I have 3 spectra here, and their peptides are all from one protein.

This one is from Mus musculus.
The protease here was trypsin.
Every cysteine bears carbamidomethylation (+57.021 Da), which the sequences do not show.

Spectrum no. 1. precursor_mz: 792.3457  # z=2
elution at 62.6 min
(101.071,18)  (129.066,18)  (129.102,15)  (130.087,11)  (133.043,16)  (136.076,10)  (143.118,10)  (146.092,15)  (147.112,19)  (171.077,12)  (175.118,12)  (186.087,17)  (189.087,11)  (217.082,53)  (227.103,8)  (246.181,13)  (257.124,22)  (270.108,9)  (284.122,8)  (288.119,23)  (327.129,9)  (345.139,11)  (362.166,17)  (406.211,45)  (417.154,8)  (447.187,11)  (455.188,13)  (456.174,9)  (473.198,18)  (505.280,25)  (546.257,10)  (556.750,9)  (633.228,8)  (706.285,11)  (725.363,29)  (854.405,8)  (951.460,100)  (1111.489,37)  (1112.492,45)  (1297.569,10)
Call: TDAGQCPEGYVCVK
Match probability: 99%
Labelled peaks: 101.071 imm(Q) | 129.066 internal-AG | 129.102 y1-18 | 130.087 y1-17 | 133.043 imm(C(cam)) | 136.076 imm(Y) | 147.112 y1 | 186.087 internal-GQ | 189.087 a2 | 217.082 b2 | 227.103 internal-PE | 246.181 y2 | 257.124 internal-AGQ | 270.108 b3-18 | 284.122 internal-PEG | 288.119 b3 | 327.129 b4-18 | 345.139 b4 | 406.211 y3 | 417.154 internal-AGQC | 447.187 internal-PEGY | 455.188 b5-18 | 456.174 b5-17 | 473.198 b5 | 505.280 y4 | 546.257 internal-PEGYV | 633.228 b6 | 706.285 internal-PEGYVC | 725.363 y6 | 854.405 y7 | 951.460 y8 | 1111.489 y9 | 1112.492 y9 13C

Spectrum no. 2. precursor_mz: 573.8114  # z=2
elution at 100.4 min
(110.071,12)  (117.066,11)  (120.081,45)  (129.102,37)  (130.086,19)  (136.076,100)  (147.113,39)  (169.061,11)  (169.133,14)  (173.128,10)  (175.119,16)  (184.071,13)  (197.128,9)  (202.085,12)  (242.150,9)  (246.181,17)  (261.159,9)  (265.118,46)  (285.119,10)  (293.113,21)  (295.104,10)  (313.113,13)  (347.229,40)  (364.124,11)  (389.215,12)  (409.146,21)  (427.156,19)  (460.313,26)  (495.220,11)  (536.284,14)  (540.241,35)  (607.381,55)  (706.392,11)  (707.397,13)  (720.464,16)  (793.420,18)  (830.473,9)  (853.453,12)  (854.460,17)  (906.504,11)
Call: [Gln->pyro-Glu]-QGGSNIFITVK
Match probability: 99%
Labelled peaks: 120.081 imm(F) | 129.102 y1-18 | 130.086 y1-17 | 147.113 y1 | 169.061 b2 | 246.181 y2 | 261.159 internal-IF | 285.119 a4 | 295.104 b4-18 | 313.113 b4 | 347.229 y3 | 409.146 b5-18 | 427.156 b5 | 460.313 y4 | 540.241 b6 | 607.381 y5 | 720.464 y6

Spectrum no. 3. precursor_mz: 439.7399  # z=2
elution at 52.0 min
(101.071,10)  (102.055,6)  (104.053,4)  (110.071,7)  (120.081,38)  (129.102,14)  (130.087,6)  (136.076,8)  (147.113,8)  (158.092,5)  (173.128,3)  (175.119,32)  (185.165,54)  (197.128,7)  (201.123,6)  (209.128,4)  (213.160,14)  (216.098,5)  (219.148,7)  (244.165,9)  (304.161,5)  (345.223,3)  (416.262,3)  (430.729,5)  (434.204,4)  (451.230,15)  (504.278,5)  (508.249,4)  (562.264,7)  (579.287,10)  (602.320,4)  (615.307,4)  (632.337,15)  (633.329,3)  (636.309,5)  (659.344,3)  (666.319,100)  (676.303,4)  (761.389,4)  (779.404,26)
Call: VLSQFER
Match probability: 99%
Labelled peaks: 101.071 imm(Q) | 102.055 imm(E) | 120.081 imm(F) | 158.092 y1-17 | 173.128 internal-LS-28 | 175.119 y1 | 185.165 a2 | 201.123 internal-LS | 213.160 b2 | 216.098 internal-SQ | 304.161 y2 | 434.204 y3-17 | 451.230 y3 | 562.264 y4-17 | 579.287 y4 | 666.319 y5 | 761.389 y6-18 | 779.404 y6

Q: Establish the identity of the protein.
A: Sodium channel protein type 7 subunit alpha (Scn7a, B1AYL1).